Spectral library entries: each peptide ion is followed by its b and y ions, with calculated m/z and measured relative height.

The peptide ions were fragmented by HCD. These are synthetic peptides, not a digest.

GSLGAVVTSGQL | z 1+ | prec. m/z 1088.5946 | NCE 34
386.203 Th, 100 "b5"
485.272 Th, 73 "b6"
315.166 Th, 24 "b4"
505.262 Th, 19 "y5"
258.145 Th, 18 "b3"
260.160 Th, 18 "y2"
317.182 Th, 18 "y3"
584.340 Th, 16 "b7"
404.214 Th, 14 "y4"
604.330 Th, 12 "y6"
145.061 Th, 11 "b2"
685.388 Th, 11 "b8"
772.420 Th, 2 "b9"
132.102 Th, 1 "y1"
829.441 Th, 1 "b10"

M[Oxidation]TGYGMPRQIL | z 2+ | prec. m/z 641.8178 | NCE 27
626.398 Th, 100 "y5"
814.460 Th, 79 "y7"
1034.545 Th, 65 "y9"
249.090 Th, 56 "b2"
977.524 Th, 28 "y8"
245.186 Th, 17 "y2"
757.439 Th, 17 "y6"
306.112 Th, 14 "b3"
469.175 Th, 12 "b4"
1135.593 Th, 11 "y10"
657.237 Th, 9 "b6"
132.102 Th, 6 "y1"
526.197 Th, 4 "b5"
529.346 Th, 4 "y4"
910.391 Th, 2 "b8"

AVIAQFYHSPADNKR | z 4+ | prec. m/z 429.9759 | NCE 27
717.350 Th, 100 "y12^2+"
617.802 Th, 60 "y10^2+"
681.831 Th, 47 "y11^2+"
171.113 Th, 35 "b2"
478.569 Th, 27 "y12^3+"
700.374 Th, 27 "y6"
516.264 Th, 23 "y13^3+"
462.736 Th, 18 "y8^2+"
787.406 Th, 17 "y7"
544.268 Th, 15 "y9^2+"
454.890 Th, 13 "y11^3+"
209.132 Th, 11 "y3^2+"
350.690 Th, 11 "y6^2+"
417.257 Th, 9 "y3"
394.206 Th, 8 "y7^2+"
175.119 Th, 7 "y1"
924.465 Th, 6 "y8"
284.197 Th, 4 "b3"
532.284 Th, 4 "y4"
603.321 Th, 4 "y5"
303.214 Th, 2 "y2"
412.204 Th, 2 "y10^3+"
1087.528 Th, 2 "y9"
773.892 Th, 1 "y13^2+"

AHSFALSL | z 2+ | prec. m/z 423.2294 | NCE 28
219.134 Th, 100 "y2"
514.241 Th, 86 "b5"
132.102 Th, 77 "y1"
627.325 Th, 57 "b6"
209.103 Th, 25 "b2"
714.357 Th, 18 "b7"
443.204 Th, 17 "b4"
296.135 Th, 13 "b3"
110.071 Th, 4 "imm(H)"
357.682 Th, 4 "b7^2+"

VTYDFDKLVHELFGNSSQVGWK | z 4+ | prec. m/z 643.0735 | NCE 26
889.941 Th, 100 "b15^2+"
489.282 Th, 87 "y4"
617.341 Th, 80 "y5"
390.214 Th, 78 "y3"
704.373 Th, 50 "y6"
201.123 Th, 47 "b2"
790.390 Th, 46 "y20^3+"
791.405 Th, 42 "y7"
832.920 Th, 38 "b14^2+"
933.457 Th, 31 "b16^2+"
622.640 Th, 28 "b16^3+"
804.409 Th, 26 "b13^2+"
824.073 Th, 25 "y21^3+"
674.333 Th, 24 "b11^2+"
730.875 Th, 20 "b12^2+"
396.206 Th, 19 "y7^2+"
1041.002 Th, 19 "b18^2+"
147.113 Th, 15 "y1"
352.690 Th, 15 "y6^2+"
593.630 Th, 14 "b15^3+"
333.192 Th, 12 "y2"
976.973 Th, 12 "b17^2+"
309.174 Th, 9 "y5^2+"
555.615 Th, 8 "b14^3+"

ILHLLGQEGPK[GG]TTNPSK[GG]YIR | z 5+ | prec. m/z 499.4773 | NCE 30
439.248 Th, 100 "y6^2+"
451.266 Th, 53 "y3"
364.234 Th, 45 "b3"
693.404 Th, 45 "y4"
877.489 Th, 34 "y6"
477.318 Th, 28 "b4"
780.436 Th, 28 "y5"
175.119 Th, 17 "y1"
288.203 Th, 16 "y2"
590.402 Th, 15 "b5"
766.913 Th, 14 "y11^2+"
775.482 Th, 14 "b7"
647.424 Th, 12 "b6"
496.270 Th, 10 "y7^2+"
388.245 Th, 7 "b7^2+"
795.423 Th, 7 "y12^2+"
961.547 Th, 7 "b9"
227.175 Th, 6 "b2"
452.766 Th, 6 "b8^2+"
597.317 Th, 6 "y9^2+"
718.386 Th, 6 "y10^2+"
481.277 Th, 5 "b9^2+"
991.532 Th, 5 "y7"
511.611 Th, 4 "y11^3+"
530.618 Th, 4 "y12^3+"
635.326 Th, 4 "y15^3+"
904.525 Th, 4 "b8"
324.216 Th, 3 "b6^2+"
347.206 Th, 3 "y4^2+"
390.722 Th, 3 "y5^2+"
479.260 Th, 3 "y10^3+"
701.396 Th, 3 "b12^2+"
859.945 Th, 3 "y13^2+"
1092.580 Th, 3 "y8"
293.168 Th, 2 "y6^3+"

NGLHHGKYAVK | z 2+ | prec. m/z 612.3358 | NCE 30
539.283 Th, 100 "b10^2+"
802.457 Th, 93 "y7"
147.113 Th, 90 "y1"
470.262 Th, 80 "y8^2+"
665.398 Th, 59 "y6"
939.516 Th, 59 "y8"
422.215 Th, 56 "b4"
1077.559 Th, 55 "b10"
246.181 Th, 47 "y2"
978.490 Th, 40 "b9"
489.749 Th, 38 "b9^2+"
285.156 Th, 35 "b3"
172.072 Th, 34 "b2"
555.314 Th, 29 "y10^2+"
559.274 Th, 27 "b5"
526.804 Th, 22 "y9^2+"
317.218 Th, 21 "y3"
744.390 Th, 20 "b7"
480.282 Th, 19 "y4"
401.732 Th, 13 "y7^2+"
616.295 Th, 10 "b6"
907.453 Th, 9 "b8"
454.230 Th, 6 "b8^2+"
608.377 Th, 5 "y5"

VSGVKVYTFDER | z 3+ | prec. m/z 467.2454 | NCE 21
650.830 Th, 100 "y11^2+"
607.314 Th, 44 "y10^2+"
304.162 Th, 11 "y2"
187.108 Th, 10 "b2"
566.257 Th, 8 "y4"
419.188 Th, 6 "y3"
667.305 Th, 6 "y5"
830.368 Th, 6 "y6"
529.269 Th, 5 "y8^2+"
929.436 Th, 4 "y7"
733.424 Th, 3 "b7"
283.632 Th, 2 "y4^2+"
334.156 Th, 2 "y5^2+"
471.293 Th, 2 "b5"
570.361 Th, 2 "b6"
834.472 Th, 2 "b8"
578.803 Th, 1 "y9^2+"

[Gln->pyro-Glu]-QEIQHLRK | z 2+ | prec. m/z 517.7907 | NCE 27
553.357 Th, 100 "y4"
416.298 Th, 54 "y3"
444.738 Th, 51 "b7^2+"
397.753 Th, 44 "y6^2+"
303.214 Th, 41 "y2"
619.283 Th, 32 "b5"
341.211 Th, 28 "y5^2+"
681.415 Th, 28 "y5"
354.166 Th, 22 "b3"
147.113 Th, 17 "y1"
888.469 Th, 15 "b7"
732.367 Th, 14 "b6"
277.182 Th, 12 "y4^2+"
482.225 Th, 6 "b4"
241.082 Th, 4 "b2"
462.275 Th, 2 "y7^2+"

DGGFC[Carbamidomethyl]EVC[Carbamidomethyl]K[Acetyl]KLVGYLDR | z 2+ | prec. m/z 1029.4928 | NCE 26
971.979 Th, 100 "y16^2+"
623.315 Th, 74 "y5"
1293.698 Th, 51 "y10"
835.467 Th, 50 "y7"
841.424 Th, 34 "y13^2+"
175.119 Th, 31 "y1"
722.383 Th, 31 "y6"
1435.671 Th, 27 "b12"
1521.809 Th, 22 "y12"
963.562 Th, 21 "y8"
1133.668 Th, 15 "y9"
1336.602 Th, 14 "b11"
761.408 Th, 13 "y12^2+"
1095.423 Th, 13 "b9"
666.219 Th, 10 "b6"
765.287 Th, 10 "b7"
1392.767 Th, 9 "y11"

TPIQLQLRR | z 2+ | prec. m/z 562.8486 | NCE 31
175.119 Th, 100 "y1"
512.325 Th, 94 "y8^2+"
950.578 Th, 50 "b8"
199.108 Th, 27 "b2"
813.505 Th, 25 "y6"
463.798 Th, 23 "y7^2+"
440.250 Th, 22 "b4"
685.447 Th, 19 "y5"
312.192 Th, 11 "b3"
572.363 Th, 11 "y4"
926.589 Th, 6 "y7"
407.256 Th, 5 "y6^2+"
553.334 Th, 5 "b5"
444.304 Th, 3 "y3"

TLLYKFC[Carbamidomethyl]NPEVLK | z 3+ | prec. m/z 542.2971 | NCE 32
215.139 Th, 100 "b2"
567.802 Th, 100 "y9^2+"
705.876 Th, 91 "y11^2+"
1006.503 Th, 90 "y8"
649.334 Th, 79 "y10^2+"
585.361 Th, 46 "y5"
859.434 Th, 44 "y7"
147.113 Th, 35 "y1"
260.197 Th, 35 "y2"
1134.598 Th, 26 "y9"
699.404 Th, 19 "y6"
359.265 Th, 13 "y3"
762.418 Th, 12 "y12^2+"
293.184 Th, 6 "y5^2+"
328.223 Th, 6 "b3"
488.308 Th, 3 "y4"
1297.661 Th, 3 "y10"
503.755 Th, 1 "y8^2+"
1040.523 Th, 1 "b8"

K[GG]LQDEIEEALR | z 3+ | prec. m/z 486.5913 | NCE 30
617.325 Th, 100 "y5"
728.357 Th, 64 "b5"
488.283 Th, 53 "y4"
599.315 Th, 30 "b4"
359.240 Th, 25 "y3"
730.409 Th, 17 "y6"
175.119 Th, 14 "y1"
841.441 Th, 14 "b6"
288.203 Th, 9 "y2"
356.229 Th, 9 "b2"
484.288 Th, 8 "b3"
300.161 Th, 4 "b4^2+"
364.682 Th, 3 "b5^2+"
365.708 Th, 3 "y6^2+"
430.230 Th, 3 "y7^2+"
859.452 Th, 3 "y7"
974.479 Th, 3 "y8"
970.484 Th, 2 "b7"
309.166 Th, 1 "y5^2+"